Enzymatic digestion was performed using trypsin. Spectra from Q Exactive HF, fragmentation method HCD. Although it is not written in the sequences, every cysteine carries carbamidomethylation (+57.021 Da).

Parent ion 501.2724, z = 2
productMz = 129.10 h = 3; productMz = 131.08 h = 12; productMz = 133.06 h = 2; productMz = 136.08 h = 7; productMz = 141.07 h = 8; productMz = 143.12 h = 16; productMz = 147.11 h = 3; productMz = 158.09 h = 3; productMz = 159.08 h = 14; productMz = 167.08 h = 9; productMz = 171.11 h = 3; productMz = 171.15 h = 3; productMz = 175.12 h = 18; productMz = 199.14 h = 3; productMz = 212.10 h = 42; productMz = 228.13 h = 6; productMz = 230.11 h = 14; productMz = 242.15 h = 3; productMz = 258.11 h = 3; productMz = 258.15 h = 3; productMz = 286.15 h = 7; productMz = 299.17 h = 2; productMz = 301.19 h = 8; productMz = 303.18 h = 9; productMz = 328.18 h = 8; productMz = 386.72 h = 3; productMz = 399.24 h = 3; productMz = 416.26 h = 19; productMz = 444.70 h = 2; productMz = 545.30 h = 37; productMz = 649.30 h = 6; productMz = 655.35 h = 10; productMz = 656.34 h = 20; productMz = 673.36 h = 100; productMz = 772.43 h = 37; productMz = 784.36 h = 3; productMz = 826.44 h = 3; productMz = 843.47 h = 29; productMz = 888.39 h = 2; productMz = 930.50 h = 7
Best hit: ASAVQEIQR
Certainty: confident
Modified residues: none
Formula: C41H72N14O15
Theoretical neutral mass: 1000.5302 Da
Precursor error: +0.1 ppm
Identified fragments: {"131.08": "a2", "141.07": "b2-H2O", "143.12": "int AV-CO", "158.09": "y1-NH3", "159.08": "b2", "171.11": "int AV", "175.12": "y1", "212.10": "b3-H2O", "228.13": "int VQ", "230.11": "b3", "242.15": "int IQ", "258.11": "int QE", "258.15": "int SAV", "286.15": "y2-NH3", "299.17": "int AVQ", "303.18": "y2", "328.18": "y5-H2O²⁺", "386.72": "y6²⁺", "399.24": "y3-NH3", "416.26": "y3", "545.30": "y4", "655.35": "y5-H2O", "656.34": "y5-NH3", "673.36": "y5", "772.43": "y6", "826.44": "y7-NH3", "843.47": "y7", "930.50": "y8"}